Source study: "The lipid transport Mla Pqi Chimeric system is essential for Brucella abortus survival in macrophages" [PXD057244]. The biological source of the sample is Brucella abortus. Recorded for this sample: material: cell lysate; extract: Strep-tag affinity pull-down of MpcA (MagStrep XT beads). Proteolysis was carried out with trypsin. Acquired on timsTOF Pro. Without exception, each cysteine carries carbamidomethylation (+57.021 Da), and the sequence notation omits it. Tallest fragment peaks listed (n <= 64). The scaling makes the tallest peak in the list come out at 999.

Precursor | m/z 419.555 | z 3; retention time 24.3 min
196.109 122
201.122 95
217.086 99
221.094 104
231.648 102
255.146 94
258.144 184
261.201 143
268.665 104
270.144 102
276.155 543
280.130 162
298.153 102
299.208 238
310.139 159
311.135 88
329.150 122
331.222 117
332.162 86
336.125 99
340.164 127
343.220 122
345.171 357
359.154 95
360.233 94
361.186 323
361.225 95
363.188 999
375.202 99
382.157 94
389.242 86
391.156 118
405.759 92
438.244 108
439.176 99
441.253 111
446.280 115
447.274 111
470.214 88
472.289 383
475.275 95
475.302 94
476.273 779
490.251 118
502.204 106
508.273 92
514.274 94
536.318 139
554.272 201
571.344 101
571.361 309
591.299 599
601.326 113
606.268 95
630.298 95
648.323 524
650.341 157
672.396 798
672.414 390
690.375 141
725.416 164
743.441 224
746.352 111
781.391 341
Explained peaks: 276.16 y2 +EK, 363.19 y3 +S, 476.27 y4 +I, 591.30 y5 +D, 648.32 y6 +G, 299.21 b3 +LKG, 446.28 b4 +F, 781.39 b7 +YGD, 258.14 y2-H2O
Proposed peptide: LKGFYGDISEK
P(correct): 99%
Modifications: none | Chemical formula: C58H89N13O18 | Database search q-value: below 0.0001 | Neutral mass: 1255.643 Da | Residues the ladder does not order: L1-G3, E10-K11